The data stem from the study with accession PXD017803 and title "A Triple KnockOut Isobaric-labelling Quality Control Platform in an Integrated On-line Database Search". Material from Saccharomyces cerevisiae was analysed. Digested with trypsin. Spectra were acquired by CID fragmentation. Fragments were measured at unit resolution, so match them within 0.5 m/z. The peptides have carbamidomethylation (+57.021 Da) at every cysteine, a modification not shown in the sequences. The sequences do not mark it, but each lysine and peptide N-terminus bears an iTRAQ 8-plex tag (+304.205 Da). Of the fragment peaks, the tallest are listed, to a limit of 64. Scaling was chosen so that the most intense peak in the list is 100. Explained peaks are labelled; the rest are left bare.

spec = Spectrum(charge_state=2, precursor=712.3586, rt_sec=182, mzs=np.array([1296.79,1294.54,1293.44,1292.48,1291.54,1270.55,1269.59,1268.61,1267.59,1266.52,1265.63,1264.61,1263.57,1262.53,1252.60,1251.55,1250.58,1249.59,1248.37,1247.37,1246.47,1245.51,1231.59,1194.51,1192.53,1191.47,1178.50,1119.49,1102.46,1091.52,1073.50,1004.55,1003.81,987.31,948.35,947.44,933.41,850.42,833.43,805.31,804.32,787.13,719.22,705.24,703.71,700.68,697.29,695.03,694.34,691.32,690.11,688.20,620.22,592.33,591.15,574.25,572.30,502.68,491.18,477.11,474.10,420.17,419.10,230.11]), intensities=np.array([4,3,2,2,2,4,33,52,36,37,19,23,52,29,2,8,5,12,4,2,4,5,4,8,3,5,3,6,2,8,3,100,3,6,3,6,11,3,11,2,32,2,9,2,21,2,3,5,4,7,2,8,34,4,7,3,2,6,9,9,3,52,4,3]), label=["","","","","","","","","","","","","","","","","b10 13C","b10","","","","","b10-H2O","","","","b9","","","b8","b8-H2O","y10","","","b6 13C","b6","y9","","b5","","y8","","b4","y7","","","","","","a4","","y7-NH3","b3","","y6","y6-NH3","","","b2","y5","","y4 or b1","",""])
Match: DAEVNNGSSAR, 99%
Modified residues: only the fixed ones
Theoretical neutral mass: 1422.7006 Da
Precursor error: +1.4 ppm
Backbone bonds with an ion: 9 of 10
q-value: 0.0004
From protein: Heat shock protein STI1 (STI1, P15705)
Protein positions: 494-504
Organism: Saccharomyces cerevisiae
Residues the ladder does not order: G7-S8